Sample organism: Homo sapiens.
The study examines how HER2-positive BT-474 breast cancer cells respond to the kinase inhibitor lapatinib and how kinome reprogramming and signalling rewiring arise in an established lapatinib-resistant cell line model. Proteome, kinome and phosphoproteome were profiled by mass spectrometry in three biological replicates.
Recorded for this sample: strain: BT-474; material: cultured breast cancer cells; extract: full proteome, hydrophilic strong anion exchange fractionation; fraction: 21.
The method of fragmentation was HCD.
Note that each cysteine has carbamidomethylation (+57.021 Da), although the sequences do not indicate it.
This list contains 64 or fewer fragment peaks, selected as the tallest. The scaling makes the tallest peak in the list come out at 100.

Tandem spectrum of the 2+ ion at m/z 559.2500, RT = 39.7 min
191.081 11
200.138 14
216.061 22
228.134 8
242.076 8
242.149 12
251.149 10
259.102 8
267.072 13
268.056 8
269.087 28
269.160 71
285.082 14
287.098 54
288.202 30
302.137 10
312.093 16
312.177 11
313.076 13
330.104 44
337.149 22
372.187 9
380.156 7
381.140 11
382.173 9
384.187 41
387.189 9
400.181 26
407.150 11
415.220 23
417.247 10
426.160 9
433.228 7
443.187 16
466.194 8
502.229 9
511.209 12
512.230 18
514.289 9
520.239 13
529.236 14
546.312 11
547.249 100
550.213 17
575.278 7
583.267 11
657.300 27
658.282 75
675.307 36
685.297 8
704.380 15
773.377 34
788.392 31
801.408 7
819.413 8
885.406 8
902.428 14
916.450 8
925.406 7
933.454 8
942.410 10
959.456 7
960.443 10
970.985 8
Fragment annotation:
269.160: y2 +LH
384.187: y3 +D
547.249: y4 +Y
675.307: y5 +Q
788.392: y6 +L
902.428: y7 +N
959.456: y8 +G
216.061: b2 +(carb)-N(deam)G
330.104: b3 +N
443.187: b4 +L
251.149: y2-H2O
529.236: y4-H2O
657.300: y5-H2O
658.282: y5-NH3
885.406: y7-NH3
312.093: b3-H2O
313.076: b3-NH3
426.160: b4-NH3
200.138: int NL-CO
228.134: int NL
242.149: int LQ
520.239: int LQYD
Assignment: (carb)-N(deam)GNLQYDLH (secure)
Modified residues: carbamylation on the N-terminus and deamidation on N1
Elemental formula: C47H68N14O18
Error: +1.6 ppm
Intensity explained: 52%
Species: Homo sapiens
Precursor neutral mass: 1116.485 Da